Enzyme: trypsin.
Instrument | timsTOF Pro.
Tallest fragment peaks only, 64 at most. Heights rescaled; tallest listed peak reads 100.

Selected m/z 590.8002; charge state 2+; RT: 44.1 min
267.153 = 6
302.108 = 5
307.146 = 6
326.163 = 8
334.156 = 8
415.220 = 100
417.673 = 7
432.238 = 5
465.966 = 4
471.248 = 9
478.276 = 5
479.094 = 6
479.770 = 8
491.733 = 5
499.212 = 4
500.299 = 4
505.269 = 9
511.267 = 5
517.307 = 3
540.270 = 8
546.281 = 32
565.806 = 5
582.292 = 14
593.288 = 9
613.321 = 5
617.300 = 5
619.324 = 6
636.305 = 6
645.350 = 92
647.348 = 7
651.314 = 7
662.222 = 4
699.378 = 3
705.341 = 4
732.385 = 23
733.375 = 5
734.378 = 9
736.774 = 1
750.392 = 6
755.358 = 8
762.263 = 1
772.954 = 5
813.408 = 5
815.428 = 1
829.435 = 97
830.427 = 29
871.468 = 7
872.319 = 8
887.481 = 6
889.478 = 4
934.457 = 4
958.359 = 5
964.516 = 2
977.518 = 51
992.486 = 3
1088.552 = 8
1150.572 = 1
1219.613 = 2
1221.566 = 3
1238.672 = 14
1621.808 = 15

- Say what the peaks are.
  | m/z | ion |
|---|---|
| 415.220 | y8(2+) |
| 829.435 | y8 |
| 645.350 | y6 |
| 546.281 | y5 |
| 732.385 | y7 |
| 582.292 | prec-NH3(2+) |
| 471.248 | y4-H2O |
| 334.156 | b3-H2O |
| 432.238 | y3 |

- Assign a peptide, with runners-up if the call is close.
  GFFPSVGGAWR
Assignment confidence: 99%

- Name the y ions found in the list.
  y3, y5, y6, y7 and y8.

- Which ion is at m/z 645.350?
  The annotation at m/z 645.350 is y6, which stands for the last 6 residues (VGGAWR), charge 1+.